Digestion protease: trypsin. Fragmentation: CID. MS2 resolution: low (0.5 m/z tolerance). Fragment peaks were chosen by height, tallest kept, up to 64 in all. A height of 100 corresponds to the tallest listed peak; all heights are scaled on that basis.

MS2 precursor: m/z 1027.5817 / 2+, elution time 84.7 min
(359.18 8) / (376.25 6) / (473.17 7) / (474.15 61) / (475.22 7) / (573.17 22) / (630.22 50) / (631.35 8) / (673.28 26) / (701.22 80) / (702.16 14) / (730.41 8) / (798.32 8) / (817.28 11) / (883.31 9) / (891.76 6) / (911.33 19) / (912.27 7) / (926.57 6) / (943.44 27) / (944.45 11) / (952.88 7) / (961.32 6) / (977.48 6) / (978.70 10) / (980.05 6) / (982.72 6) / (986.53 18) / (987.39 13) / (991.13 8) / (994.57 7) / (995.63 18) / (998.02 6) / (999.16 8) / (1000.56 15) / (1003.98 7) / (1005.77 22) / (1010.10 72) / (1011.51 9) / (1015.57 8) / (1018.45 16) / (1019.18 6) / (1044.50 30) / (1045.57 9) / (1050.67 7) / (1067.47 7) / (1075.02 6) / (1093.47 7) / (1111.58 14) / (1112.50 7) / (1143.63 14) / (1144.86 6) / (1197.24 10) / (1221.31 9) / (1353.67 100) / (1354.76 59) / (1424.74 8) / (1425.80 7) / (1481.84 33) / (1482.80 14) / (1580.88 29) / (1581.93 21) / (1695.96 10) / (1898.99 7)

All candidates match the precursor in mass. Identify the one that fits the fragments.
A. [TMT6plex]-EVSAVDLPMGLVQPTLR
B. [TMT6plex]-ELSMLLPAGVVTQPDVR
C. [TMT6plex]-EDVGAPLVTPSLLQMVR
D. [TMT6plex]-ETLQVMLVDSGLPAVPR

[TMT6plex]-EDVGAPLVTPSLLQMVR, listed as C. Count of matched b and y ions: 5 for A, 2 for B, 17 for C and 11 for D.

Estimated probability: 0.99
Fragment ions: 1353.67 [y12], 701.22 [b5], 474.15 [b2], 1354.76 [y12+i], 630.22 [b4], 1481.84 [y14], 1044.50 [y9], 1580.88 [y15], 943.44 [y8], 673.28 [a5], 573.17 [b3], 1581.93 [y15+i], 911.33 [b7], 1018.45 [p-H2O^2], 1111.58 [b9], 1482.80 [y14+i], 702.16 [b5+i], 1143.63 [y10], 944.45 [y8+i], 1695.96 [y16], 883.31 [a7], 1045.57 [y9+i], 1424.74 [y13], 359.18 [b1], 798.32 [b6], 631.35 [b4+i], 1425.80 [y13+i], 1112.50 [b9+i], 475.22 [b2+i], 912.27 [b7+i], 1093.47 [b9-H2O], 926.57 [y8-NH3]